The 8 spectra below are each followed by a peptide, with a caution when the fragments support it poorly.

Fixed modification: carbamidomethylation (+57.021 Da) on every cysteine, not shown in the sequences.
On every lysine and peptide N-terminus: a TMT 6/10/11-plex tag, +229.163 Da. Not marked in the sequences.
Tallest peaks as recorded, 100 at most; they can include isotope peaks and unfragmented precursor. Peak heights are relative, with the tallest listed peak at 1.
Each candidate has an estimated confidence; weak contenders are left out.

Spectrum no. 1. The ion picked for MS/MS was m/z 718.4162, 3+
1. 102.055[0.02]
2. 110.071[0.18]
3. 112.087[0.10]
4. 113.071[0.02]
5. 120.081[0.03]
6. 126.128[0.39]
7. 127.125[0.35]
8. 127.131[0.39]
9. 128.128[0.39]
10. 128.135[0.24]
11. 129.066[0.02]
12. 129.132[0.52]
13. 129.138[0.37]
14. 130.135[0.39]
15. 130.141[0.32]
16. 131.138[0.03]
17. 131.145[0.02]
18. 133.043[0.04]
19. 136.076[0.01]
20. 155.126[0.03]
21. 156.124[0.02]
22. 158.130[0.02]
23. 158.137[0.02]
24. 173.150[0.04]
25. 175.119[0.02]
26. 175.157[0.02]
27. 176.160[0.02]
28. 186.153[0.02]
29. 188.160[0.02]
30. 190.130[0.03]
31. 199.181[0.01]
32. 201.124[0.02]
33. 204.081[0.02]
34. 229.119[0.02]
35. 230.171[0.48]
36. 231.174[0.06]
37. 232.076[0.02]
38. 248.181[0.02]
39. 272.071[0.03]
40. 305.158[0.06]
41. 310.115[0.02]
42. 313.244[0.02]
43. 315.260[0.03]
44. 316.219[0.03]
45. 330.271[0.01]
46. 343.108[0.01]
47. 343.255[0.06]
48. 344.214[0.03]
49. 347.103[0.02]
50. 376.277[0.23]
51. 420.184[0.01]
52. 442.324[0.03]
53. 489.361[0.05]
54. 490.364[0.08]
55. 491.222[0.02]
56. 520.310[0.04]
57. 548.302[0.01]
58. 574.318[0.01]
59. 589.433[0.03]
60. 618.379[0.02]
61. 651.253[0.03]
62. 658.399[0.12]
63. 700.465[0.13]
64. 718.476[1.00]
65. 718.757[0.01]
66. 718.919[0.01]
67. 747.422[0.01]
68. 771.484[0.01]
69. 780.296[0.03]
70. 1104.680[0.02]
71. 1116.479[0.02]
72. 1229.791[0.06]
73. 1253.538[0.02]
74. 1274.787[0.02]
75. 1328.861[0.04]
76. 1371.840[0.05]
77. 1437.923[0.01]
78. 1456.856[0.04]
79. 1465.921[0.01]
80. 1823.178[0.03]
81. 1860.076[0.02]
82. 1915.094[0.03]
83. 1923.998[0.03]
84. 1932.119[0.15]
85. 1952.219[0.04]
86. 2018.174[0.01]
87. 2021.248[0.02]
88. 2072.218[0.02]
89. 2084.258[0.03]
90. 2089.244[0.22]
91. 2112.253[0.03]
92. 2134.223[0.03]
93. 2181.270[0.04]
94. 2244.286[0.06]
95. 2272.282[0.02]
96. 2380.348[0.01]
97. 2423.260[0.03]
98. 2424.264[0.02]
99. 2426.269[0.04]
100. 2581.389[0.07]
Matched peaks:
| m/z | ion |
|---|---|
| 376.277 | y1 |
| 618.379 | y3 |
| 747.422 | y4 |
| 1104.680 | y5 |
| 1274.787 | y7 |
| 344.214 | b1 |
| 574.318 | b3-CH4SO |
| 316.219 | a1 |
| 102.055 | immonium E |
| 120.081 | immonium F |
| 230.171 | cleaved tag |
| 126.128 | reporter ion |
| 127.125 | reporter ion |
| 127.131 | reporter ion |
| 128.128 | reporter ion |
| 128.135 | reporter ion |
| 129.132 | reporter ion |
| 129.138 | reporter ion |
| 130.135 | reporter ion |
| 130.141 | reporter ion |
| 131.138 | reporter ion |
| 131.145 | reporter ion |
| 231.174 | cleaved tag 13C |
Best candidate: NM(ox)FLQAVKENQK (very likely)
Monoisotopic mass: 2152.2283 Da

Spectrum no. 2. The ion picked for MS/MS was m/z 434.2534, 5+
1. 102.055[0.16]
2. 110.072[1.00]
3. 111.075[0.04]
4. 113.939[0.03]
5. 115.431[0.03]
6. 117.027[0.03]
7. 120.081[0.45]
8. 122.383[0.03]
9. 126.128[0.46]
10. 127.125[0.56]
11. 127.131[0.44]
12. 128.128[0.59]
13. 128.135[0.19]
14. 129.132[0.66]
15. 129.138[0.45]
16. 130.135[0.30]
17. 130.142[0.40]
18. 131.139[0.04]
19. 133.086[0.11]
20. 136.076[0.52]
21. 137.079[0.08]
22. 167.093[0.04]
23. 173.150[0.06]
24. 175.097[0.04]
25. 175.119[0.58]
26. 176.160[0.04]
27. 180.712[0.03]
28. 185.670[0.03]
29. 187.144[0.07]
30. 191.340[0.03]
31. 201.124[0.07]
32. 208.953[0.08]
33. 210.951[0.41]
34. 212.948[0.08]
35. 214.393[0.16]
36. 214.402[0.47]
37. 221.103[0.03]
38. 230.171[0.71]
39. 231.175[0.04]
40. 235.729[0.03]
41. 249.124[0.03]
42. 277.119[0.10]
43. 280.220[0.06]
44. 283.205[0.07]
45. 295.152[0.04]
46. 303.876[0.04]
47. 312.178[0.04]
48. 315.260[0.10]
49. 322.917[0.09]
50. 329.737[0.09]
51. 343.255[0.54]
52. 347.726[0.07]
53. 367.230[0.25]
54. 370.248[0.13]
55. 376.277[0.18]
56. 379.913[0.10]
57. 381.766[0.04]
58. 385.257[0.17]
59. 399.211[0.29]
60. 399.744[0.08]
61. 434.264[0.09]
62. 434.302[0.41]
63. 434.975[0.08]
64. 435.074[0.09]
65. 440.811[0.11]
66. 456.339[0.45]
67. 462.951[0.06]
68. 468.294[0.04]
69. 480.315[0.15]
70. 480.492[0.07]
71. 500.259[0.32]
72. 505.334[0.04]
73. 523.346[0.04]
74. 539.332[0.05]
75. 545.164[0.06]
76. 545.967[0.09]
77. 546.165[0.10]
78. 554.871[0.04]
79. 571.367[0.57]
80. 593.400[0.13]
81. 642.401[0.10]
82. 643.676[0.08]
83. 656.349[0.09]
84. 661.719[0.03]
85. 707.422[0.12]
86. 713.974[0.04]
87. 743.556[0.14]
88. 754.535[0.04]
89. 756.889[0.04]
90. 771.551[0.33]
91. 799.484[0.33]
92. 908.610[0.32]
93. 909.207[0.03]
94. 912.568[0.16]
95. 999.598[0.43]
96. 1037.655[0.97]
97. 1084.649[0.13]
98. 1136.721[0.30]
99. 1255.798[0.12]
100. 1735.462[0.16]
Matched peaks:
| m/z | ion |
|---|---|
| 175.119 | y1 |
| 312.178 | y2 |
| 399.211 | y3 |
| 500.259 | y4 |
| 656.349 | y6 |
| 329.737 | b2(2+) |
| 771.551 | b3 |
| 908.610 | b4 |
| 1037.655 | b5 |
| 1136.721 | b6 |
| 642.401 | b7(2+) |
| 295.152 | y2-NH3 |
| 743.556 | a3 |
| 102.055 | immonium E |
| 110.072 | immonium H |
| 120.081 | immonium F |
| 230.171 | cleaved tag |
| 126.128 | reporter ion |
| 127.125 | reporter ion |
| 127.131 | reporter ion |
| 128.128 | reporter ion |
| 128.135 | reporter ion |
| 129.132 | reporter ion |
| 129.138 | reporter ion |
| 130.135 | reporter ion |
| 130.142 | reporter ion |
| 131.139 | reporter ion |
| 111.075 | immonium H 13C |
| 231.175 | cleaved tag 13C |
Best candidate: KAIHEVFEVGVTSHR (near certain)
Monoisotopic mass: 2166.2315 Da

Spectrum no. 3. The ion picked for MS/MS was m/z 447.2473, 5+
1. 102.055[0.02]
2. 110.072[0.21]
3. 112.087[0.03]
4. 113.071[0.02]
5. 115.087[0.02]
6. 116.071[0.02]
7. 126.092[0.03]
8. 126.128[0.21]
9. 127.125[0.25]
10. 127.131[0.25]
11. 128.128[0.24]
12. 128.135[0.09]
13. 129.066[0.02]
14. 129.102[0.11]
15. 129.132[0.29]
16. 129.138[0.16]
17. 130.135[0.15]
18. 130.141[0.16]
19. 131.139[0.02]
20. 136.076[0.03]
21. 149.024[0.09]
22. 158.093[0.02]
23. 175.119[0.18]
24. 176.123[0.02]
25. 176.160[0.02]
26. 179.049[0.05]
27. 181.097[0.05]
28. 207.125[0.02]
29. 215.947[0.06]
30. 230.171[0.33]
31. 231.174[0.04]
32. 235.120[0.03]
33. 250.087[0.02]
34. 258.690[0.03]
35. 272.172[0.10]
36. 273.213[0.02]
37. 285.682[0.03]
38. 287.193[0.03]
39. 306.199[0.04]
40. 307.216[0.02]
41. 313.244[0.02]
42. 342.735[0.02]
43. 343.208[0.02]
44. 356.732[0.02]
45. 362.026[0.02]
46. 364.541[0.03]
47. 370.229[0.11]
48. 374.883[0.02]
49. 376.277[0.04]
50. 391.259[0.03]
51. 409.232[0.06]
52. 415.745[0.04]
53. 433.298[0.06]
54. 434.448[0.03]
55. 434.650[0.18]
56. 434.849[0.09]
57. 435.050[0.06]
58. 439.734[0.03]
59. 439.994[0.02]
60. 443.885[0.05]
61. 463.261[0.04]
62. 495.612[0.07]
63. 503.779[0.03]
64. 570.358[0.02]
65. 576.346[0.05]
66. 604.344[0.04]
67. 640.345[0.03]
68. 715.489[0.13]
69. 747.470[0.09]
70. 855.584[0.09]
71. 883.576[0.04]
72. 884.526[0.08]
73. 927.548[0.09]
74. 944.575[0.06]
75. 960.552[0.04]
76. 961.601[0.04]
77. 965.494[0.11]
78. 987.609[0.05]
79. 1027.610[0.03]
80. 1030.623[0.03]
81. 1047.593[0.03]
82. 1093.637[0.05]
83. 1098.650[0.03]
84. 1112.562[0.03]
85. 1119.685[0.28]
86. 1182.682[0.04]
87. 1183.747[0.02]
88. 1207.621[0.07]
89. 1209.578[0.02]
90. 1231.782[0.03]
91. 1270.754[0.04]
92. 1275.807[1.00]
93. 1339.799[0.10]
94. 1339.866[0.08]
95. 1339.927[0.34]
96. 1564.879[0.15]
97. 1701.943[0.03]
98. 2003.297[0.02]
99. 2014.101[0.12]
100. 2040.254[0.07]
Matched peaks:
| m/z | ion |
|---|---|
| 175.119 | y1 |
| 747.470 | y5 |
| 884.526 | y6 |
| 1047.593 | y7 |
| 1207.621 | y8 |
| 1564.879 | y9 |
| 1701.943 | y10 |
| 287.193 | b1 |
| 158.093 | y1-NH3 |
| 370.229 | b2-CH4SO |
| 604.344 | b4-CH4SO |
| 961.601 | b5-CH4SO |
| 434.448 | prec-CH4SO(5+) |
| 110.072 | immonium H |
| 112.087 | immonium R-NH3 |
| 136.076 | immonium Y |
| 230.171 | cleaved tag |
| 126.128 | reporter ion |
| 127.125 | reporter ion |
| 127.131 | reporter ion |
| 128.128 | reporter ion |
| 128.135 | reporter ion |
| 129.132 | reporter ion |
| 129.138 | reporter ion |
| 130.135 | reporter ion |
| 130.141 | reporter ion |
| 131.139 | reporter ion |
| 176.123 | y1 13C |
| 231.174 | cleaved tag 13C |
Best candidate: GM(ox)PHKCYHGKTGR (very likely)
Monoisotopic mass: 2231.2024 Da

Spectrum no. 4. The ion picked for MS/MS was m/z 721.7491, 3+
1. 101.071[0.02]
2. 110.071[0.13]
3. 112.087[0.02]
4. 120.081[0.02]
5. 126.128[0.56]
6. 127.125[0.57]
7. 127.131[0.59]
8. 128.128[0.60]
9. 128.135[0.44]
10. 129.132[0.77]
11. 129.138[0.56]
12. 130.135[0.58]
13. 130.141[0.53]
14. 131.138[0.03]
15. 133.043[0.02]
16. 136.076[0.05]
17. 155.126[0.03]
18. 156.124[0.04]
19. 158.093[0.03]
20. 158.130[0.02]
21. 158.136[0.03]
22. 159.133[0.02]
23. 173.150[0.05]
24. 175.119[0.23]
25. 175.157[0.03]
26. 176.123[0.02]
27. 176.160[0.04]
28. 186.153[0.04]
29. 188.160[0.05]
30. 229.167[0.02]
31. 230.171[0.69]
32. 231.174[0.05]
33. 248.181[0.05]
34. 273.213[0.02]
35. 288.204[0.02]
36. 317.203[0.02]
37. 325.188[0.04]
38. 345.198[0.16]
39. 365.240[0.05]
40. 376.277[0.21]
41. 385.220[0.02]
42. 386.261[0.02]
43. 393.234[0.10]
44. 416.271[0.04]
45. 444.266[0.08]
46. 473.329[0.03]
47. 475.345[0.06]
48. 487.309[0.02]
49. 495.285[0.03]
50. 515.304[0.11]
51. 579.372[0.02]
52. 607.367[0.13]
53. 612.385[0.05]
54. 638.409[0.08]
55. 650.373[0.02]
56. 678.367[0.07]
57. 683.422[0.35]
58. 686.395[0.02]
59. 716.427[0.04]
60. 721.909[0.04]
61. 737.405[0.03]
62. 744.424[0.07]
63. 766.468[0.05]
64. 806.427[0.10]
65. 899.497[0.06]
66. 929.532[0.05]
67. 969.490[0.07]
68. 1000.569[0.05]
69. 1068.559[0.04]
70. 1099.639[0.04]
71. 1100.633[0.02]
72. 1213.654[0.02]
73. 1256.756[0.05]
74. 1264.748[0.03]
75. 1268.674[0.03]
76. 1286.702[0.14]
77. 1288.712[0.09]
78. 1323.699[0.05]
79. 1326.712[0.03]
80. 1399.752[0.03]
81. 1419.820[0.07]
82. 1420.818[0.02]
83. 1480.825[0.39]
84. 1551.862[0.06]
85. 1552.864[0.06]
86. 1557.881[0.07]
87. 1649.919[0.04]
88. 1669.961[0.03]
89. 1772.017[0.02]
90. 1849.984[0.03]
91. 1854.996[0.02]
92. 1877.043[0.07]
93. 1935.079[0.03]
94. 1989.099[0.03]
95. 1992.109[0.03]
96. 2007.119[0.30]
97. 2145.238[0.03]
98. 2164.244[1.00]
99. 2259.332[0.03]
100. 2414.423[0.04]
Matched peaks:
| m/z | ion |
|---|---|
| 175.119 | y1 |
| 288.204 | y2 |
| 612.385 | y5 |
| 683.422 | y6 |
| 899.497 | y8 |
| 1256.756 | y9 |
| 1419.820 | y10 |
| 1669.961 | y12 |
| 393.234 | b1 |
| 607.367 | b3 |
| 744.424 | b4 |
| 1264.748 | b6 |
| 1480.825 | b8 |
| 1551.862 | b9 |
| 158.093 | y1-NH3 |
| 385.220 | y3-NH3 |
| 365.240 | a1 |
| 579.372 | a3 |
| 716.427 | a4 |
| 325.188 | internal PLN |
| 737.405 | internal YKTD |
| 110.071 | immonium H |
| 112.087 | immonium R-NH3 |
| 136.076 | immonium Y |
| 230.171 | cleaved tag |
| 126.128 | reporter ion |
| 127.125 | reporter ion |
| 127.131 | reporter ion |
| 128.128 | reporter ion |
| 128.135 | reporter ion |
| 129.132 | reporter ion |
| 129.138 | reporter ion |
| 130.135 | reporter ion |
| 130.141 | reporter ion |
| 131.138 | reporter ion |
| 176.123 | y1 13C |
| 231.174 | cleaved tag 13C |
| 1420.818 | y10 13C |
| 1552.864 | b9 13C |
Best candidate: YTLHYKTDAPLNIR (near certain)
Monoisotopic mass: 2162.2254 Da

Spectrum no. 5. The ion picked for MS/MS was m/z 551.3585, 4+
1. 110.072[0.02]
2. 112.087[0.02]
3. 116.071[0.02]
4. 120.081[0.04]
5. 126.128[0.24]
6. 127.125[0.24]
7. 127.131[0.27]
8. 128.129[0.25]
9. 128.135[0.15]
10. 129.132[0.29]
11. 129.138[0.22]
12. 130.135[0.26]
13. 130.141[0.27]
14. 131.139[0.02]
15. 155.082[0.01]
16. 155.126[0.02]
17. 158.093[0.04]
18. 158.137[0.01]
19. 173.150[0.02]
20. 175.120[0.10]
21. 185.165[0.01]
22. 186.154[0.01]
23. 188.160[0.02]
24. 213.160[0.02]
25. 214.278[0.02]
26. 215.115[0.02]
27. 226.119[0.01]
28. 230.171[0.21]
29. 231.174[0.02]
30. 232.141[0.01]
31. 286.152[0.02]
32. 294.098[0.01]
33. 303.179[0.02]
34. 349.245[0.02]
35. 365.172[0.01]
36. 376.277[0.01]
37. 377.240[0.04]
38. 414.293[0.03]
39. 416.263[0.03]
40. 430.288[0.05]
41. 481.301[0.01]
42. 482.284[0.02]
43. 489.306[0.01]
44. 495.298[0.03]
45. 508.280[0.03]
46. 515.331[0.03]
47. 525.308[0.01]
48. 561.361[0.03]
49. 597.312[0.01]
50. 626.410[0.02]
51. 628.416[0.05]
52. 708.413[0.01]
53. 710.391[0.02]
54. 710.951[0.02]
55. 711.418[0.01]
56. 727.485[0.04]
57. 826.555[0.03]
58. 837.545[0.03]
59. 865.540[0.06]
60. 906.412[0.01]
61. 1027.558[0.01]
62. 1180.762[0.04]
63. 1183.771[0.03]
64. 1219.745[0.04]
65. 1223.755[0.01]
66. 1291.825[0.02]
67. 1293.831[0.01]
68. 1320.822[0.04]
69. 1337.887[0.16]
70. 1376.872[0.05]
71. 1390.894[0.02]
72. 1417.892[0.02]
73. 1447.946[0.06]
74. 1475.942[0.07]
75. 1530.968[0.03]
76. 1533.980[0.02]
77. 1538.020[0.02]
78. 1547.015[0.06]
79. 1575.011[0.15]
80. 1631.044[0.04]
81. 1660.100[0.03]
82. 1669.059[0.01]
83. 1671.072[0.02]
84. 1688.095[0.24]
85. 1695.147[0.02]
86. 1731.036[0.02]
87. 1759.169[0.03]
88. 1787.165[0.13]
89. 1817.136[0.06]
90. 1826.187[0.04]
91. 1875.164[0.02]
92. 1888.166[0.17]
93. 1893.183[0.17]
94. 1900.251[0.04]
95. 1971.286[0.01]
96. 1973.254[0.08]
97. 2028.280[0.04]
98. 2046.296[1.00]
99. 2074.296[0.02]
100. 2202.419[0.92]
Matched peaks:
| m/z | ion |
|---|---|
| 175.120 | y1 |
| 232.141 | y2 |
| 303.179 | y3 |
| 416.263 | y4 |
| 515.331 | y5 |
| 628.416 | y6 |
| 727.485 | y7 |
| 826.555 | y8 |
| 1337.887 | y11 |
| 1695.147 | y12 |
| 1826.187 | y13 |
| 377.240 | b1 |
| 508.280 | b2 |
| 865.540 | b3 |
| 1376.872 | b6 |
| 1475.942 | b7 |
| 1575.011 | b8 |
| 1688.095 | b9 |
| 1787.165 | b10 |
| 1900.251 | b11 |
| 1971.286 | b12 |
| 158.093 | y1-NH3 |
| 215.115 | y2-NH3 |
| 286.152 | y3-NH3 |
| 1671.072 | b9-NH3 |
| 349.245 | a1 |
| 837.545 | a3 |
| 1447.946 | a7 |
| 1547.015 | a8 |
| 1660.100 | a9 |
| 1759.169 | a10 |
| 2202.419 | prec |
| 112.087 | immonium R-NH3 |
| 120.081 | immonium F |
| 230.171 | cleaved tag |
| 126.128 | reporter ion |
| 127.125 | reporter ion |
| 127.131 | reporter ion |
| 128.129 | reporter ion |
| 128.135 | reporter ion |
| 129.132 | reporter ion |
| 129.138 | reporter ion |
| 130.135 | reporter ion |
| 130.141 | reporter ion |
| 131.139 | reporter ion |
| 231.174 | cleaved tag 13C |
Best candidate: FMKPGKVVLVLAGR (near certain)
Monoisotopic mass: 2201.4055 Da

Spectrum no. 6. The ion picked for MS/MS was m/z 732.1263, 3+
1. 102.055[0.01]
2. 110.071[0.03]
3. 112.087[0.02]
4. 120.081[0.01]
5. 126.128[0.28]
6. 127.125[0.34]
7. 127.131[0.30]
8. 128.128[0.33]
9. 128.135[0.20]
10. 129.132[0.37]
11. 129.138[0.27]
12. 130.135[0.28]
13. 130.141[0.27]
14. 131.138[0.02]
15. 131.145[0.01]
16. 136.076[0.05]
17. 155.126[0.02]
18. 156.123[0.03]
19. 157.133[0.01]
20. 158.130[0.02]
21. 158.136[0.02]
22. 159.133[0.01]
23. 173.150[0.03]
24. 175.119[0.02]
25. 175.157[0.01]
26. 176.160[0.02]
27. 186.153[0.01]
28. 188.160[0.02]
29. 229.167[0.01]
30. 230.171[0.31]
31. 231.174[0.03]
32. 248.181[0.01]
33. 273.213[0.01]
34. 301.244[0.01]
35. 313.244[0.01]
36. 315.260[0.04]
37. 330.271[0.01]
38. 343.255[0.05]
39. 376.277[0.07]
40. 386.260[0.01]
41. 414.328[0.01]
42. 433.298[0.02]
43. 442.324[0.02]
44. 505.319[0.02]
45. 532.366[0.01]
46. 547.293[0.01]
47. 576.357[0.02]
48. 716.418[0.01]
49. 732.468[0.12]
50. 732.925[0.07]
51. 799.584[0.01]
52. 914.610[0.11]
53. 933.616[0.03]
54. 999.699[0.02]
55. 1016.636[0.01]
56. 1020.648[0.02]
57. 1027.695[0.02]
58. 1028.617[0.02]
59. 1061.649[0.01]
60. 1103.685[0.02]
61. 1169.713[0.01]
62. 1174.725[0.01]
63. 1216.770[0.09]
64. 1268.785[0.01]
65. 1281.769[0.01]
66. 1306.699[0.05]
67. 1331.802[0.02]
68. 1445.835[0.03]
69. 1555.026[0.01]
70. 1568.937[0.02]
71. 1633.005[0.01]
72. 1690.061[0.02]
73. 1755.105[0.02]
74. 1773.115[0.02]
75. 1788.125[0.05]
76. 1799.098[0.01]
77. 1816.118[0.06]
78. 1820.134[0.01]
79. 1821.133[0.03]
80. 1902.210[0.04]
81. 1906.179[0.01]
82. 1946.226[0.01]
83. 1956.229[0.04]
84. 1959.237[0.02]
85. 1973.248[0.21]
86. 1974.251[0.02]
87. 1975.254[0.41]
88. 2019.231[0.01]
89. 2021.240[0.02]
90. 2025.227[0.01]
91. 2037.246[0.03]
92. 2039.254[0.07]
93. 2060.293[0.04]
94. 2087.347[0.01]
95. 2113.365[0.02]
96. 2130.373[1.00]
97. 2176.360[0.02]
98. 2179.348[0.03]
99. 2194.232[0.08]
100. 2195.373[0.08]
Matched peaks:
| m/z | ion |
|---|---|
| 376.277 | y1 |
| 505.319 | y2 |
| 576.357 | y3 |
| 933.616 | y4 |
| 1020.648 | y5 |
| 343.255 | b1 |
| 442.324 | b2 |
| 799.584 | b3 |
| 914.610 | b4 |
| 1027.695 | b5 |
| 1174.725 | b6 |
| 1690.061 | b9 |
| 1103.685 | y6-CH4SO |
| 1216.770 | y7-CH4SO |
| 1331.802 | y8-CH4SO |
| 1788.125 | y10-CH4SO |
| 1555.026 | b8-CH4SO |
| 1755.105 | b10-CH4SO |
| 315.260 | a1 |
| 414.328 | a2 |
| 999.699 | a5 |
| 102.055 | immonium E |
| 230.171 | cleaved tag |
| 126.128 | reporter ion |
| 127.125 | reporter ion |
| 127.131 | reporter ion |
| 128.128 | reporter ion |
| 128.135 | reporter ion |
| 129.132 | reporter ion |
| 129.138 | reporter ion |
| 130.135 | reporter ion |
| 130.141 | reporter ion |
| 131.138 | reporter ion |
| 131.145 | reporter ion |
| 231.174 | cleaved tag 13C |
Best candidate: IVKDLM(ox)SKAEK (very likely)
Monoisotopic mass: 2193.3578 Da

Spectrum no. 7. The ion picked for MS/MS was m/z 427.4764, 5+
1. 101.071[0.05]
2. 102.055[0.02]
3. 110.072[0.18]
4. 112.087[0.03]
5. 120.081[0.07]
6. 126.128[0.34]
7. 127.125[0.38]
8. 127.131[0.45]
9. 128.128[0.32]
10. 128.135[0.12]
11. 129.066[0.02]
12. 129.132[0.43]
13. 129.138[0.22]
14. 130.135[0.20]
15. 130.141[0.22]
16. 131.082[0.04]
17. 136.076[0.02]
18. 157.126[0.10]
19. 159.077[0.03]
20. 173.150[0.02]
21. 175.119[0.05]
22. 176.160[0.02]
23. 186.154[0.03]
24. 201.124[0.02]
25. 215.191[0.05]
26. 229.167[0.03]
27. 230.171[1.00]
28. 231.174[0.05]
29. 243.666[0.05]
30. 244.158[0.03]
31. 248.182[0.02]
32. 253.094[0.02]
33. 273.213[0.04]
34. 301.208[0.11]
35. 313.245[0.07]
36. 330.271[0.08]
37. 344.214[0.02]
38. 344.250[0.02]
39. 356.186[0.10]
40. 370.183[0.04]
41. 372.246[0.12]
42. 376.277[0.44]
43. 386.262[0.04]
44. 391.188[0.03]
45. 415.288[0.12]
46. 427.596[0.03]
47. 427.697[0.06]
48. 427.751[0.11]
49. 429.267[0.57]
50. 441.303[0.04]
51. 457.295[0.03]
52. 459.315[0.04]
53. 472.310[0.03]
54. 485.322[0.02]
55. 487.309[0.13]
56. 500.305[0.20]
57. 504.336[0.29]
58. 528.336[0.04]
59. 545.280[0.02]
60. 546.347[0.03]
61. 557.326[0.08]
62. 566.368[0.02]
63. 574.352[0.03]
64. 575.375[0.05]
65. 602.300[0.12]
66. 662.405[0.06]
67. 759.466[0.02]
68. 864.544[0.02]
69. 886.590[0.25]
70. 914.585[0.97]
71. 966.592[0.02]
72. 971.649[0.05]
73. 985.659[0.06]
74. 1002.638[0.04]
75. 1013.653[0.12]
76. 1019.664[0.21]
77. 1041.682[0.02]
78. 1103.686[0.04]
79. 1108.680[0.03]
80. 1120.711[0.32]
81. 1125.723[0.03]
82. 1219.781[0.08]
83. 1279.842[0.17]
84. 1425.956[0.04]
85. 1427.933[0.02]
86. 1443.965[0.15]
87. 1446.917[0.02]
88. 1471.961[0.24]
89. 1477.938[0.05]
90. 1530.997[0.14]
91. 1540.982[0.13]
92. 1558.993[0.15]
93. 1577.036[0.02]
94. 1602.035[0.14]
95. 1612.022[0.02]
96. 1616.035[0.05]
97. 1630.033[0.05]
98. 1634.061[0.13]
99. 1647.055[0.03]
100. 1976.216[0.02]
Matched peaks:
| m/z | ion |
|---|---|
| 376.277 | y1 |
| 504.336 | y2 |
| 575.375 | y3 |
| 662.405 | y4 |
| 1019.664 | y5 |
| 1120.711 | y6 |
| 1219.781 | y7 |
| 1577.036 | y8 |
| 1634.061 | y9 |
| 301.208 | b1 |
| 372.246 | b2 |
| 429.267 | b3 |
| 500.305 | b4 |
| 557.326 | b5 |
| 914.585 | b6 |
| 1013.653 | b7 |
| 1471.961 | b9 |
| 1558.993 | b10 |
| 1630.033 | b11 |
| 487.309 | y2-NH3 |
| 244.158 | y2-NH3(2+) |
| 1002.638 | y5-NH3 |
| 1103.686 | y6-NH3 |
| 1540.982 | b10-H2O |
| 1612.022 | b11-H2O |
| 273.213 | a1 |
| 344.250 | a2 |
| 472.310 | a4 |
| 886.590 | a6 |
| 985.659 | a7 |
| 1443.965 | a9 |
| 1530.997 | a10 |
| 1602.035 | a11 |
| 129.066 | internal AG |
| 131.082 | internal SA-CO |
| 159.077 | internal SA |
| 201.124 | internal VT |
| 415.288 | internal GK |
| 441.303 | internal TK-H2O |
| 459.315 | internal TK |
| 528.336 | internal TKS-H2O |
| 546.347 | internal TKS |
| 101.071 | immonium Q |
| 230.171 | cleaved tag |
| 126.128 | reporter ion |
| 127.125 | reporter ion |
| 127.131 | reporter ion |
| 128.128 | reporter ion |
| 128.135 | reporter ion |
| 129.132 | reporter ion |
| 129.138 | reporter ion |
| 130.135 | reporter ion |
| 130.141 | reporter ion |
| 231.174 | cleaved tag 13C |
Best candidate: AAGAGKVTKSAQK (near certain)
Monoisotopic mass: 2132.3453 Da

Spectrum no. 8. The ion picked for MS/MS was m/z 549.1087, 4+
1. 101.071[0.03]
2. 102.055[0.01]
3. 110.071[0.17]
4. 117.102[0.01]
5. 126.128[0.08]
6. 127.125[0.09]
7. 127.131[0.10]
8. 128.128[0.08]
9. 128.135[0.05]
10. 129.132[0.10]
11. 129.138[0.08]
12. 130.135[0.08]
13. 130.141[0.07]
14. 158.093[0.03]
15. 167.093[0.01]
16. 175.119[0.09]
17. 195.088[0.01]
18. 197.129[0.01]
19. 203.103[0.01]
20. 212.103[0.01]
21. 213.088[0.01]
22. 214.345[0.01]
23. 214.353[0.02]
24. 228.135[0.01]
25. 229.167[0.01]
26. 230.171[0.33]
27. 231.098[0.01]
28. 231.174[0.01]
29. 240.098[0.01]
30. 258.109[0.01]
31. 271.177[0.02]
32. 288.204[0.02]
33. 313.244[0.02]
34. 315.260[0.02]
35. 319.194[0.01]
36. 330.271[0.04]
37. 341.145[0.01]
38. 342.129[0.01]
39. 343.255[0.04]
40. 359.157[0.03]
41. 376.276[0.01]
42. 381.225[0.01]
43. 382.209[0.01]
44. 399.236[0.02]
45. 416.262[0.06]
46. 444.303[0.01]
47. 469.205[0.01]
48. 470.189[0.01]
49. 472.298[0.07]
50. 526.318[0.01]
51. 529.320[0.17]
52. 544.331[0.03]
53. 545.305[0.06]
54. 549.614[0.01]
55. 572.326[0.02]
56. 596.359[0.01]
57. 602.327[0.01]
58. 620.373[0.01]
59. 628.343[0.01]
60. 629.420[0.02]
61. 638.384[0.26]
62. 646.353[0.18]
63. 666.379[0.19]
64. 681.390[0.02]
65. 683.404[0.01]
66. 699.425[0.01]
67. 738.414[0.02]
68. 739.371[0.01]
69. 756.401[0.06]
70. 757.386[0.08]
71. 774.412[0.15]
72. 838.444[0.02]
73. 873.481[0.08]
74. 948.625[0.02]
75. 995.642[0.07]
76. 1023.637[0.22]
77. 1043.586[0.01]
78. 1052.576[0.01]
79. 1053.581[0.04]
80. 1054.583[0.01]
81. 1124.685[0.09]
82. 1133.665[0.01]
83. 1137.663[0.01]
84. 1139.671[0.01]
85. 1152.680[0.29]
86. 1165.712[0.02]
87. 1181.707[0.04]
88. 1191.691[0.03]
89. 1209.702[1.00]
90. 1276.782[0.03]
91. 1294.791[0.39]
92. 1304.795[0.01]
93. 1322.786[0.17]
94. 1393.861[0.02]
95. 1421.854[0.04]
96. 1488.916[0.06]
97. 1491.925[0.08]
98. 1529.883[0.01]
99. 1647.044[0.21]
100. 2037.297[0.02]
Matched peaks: no ion series assigned
Best candidate: no reliable match

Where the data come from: Origin (species): Homo sapiens. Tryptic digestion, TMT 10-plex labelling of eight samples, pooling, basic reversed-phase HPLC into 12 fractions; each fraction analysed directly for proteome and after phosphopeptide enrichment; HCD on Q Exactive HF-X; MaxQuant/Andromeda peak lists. Digestion: trypsin. The instrument used was Q Exactive HF-X. Peaks come from MaxQuant's processed lists, in which most multiply charged fragments are given as 1+.